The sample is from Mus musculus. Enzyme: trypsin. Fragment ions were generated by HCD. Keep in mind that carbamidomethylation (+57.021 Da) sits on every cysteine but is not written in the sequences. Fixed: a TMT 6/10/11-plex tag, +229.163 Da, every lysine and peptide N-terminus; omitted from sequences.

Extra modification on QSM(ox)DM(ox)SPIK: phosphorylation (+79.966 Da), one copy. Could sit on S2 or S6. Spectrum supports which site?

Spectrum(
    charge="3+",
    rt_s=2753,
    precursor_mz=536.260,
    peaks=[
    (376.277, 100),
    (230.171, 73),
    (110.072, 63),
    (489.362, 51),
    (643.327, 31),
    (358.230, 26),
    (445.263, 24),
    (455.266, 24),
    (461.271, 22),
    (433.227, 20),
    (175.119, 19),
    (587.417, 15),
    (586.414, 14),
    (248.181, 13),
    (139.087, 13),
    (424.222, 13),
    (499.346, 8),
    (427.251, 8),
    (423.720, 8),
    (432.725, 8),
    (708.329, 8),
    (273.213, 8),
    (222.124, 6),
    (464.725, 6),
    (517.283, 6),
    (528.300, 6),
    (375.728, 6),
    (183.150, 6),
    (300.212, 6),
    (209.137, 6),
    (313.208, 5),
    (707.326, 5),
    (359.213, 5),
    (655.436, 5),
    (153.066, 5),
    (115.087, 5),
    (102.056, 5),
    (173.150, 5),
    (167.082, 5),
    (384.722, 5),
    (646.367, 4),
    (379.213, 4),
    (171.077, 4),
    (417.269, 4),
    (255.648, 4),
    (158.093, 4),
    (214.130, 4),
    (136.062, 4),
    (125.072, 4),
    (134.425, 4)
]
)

It is on S6, making the peptide QSM(ox)DM(ox)S(ph)PIK. The evidence from b2 at 445.263 and b4 at 707.326 fits S6 and not S2.

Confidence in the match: 99%
What each peak is: intact tag (230.171), b1 (358.230), y1 (376.277), a2 (417.269), b2-H2O (427.251), b2 (445.263), y2 (489.362), b3-CH4SO (528.300), y3 (586.414), b4-CH4SO (643.327), y4-H3PO4 (655.436), b4 (707.326)